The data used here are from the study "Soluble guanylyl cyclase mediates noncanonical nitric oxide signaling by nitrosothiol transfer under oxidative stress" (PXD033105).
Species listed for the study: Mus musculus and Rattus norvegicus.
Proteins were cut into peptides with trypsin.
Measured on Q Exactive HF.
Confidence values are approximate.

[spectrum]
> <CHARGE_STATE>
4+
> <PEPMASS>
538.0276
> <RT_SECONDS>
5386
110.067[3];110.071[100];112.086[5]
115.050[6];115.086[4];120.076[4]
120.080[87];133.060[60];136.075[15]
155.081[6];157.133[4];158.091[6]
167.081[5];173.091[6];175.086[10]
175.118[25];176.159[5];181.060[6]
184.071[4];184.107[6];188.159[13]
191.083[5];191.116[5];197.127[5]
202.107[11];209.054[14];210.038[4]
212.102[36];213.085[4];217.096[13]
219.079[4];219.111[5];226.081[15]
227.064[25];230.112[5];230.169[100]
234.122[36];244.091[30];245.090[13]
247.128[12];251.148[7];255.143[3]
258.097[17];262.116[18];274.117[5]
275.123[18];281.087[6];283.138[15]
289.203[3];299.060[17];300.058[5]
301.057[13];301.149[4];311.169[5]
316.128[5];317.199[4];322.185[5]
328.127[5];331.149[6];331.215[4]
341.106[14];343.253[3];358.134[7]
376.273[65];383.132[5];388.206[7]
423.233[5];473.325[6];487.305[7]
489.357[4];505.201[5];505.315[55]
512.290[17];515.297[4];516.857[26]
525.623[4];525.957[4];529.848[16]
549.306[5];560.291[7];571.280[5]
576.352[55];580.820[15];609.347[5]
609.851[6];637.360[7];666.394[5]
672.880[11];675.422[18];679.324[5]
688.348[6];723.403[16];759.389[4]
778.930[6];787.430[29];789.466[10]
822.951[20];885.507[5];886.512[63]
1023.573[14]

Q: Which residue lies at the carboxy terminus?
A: K (lysine).

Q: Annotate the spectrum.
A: 376.273 -> y1 +K[+229.1629], 505.315 -> y2 +E, 576.352 -> y3 +A, 675.422 -> y4 +V, 789.466 -> y5 +N, 886.512 -> y6 +P, 1023.573 -> y7 +H, 512.290 -> y7^2, 580.820 -> y8^2 +H, 637.360 -> y9^2 +I, 672.880 -> y10^2 +A, 723.403 -> y11^2 +T, 787.430 -> y13^2 +GA, 822.951 -> y14^2 +A, 244.091 -> b2 +DQ, 358.134 -> b3 +N, 505.201 -> b4 +F, 487.305 -> y2-H2O, 226.081 -> b2-H2O, 227.064 -> b2-NH3, 341.106 -> b3-NH3, 155.081 -> internal AT-H2O, 173.091 -> internal AT, 184.107 -> internal PN-CO, 191.116 -> internal FA-CO, 212.102 -> internal PN, 219.111 -> internal FA, 230.112 -> internal GAT, 234.122 -> internal NF-CO, 247.128 -> internal HH-CO, 251.148 -> internal IH, 262.116 -> internal NF, 275.123 -> internal HH, 301.149 -> internal AGAT, 311.169 -> internal PNV, 322.185 -> internal AIH, 388.206 -> internal IHH, 423.233 -> internal TAIH, 110.071 -> immonium H, 120.080 -> immonium F, 230.169 -> intact tag

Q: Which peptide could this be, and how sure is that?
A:
1. DQNFAGATAIHHPNVAEK[+229.1629] (almost certain)

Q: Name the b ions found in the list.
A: b2, b3 and b4.

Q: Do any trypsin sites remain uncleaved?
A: Count: 0.

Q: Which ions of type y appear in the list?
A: y1, y2, y3, y4, y5, y6, y7, y8, y9, y10, y11, y13 and y14.

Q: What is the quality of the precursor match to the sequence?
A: m/z calculated: 538.0302. Resulting error: -4.7 ppm.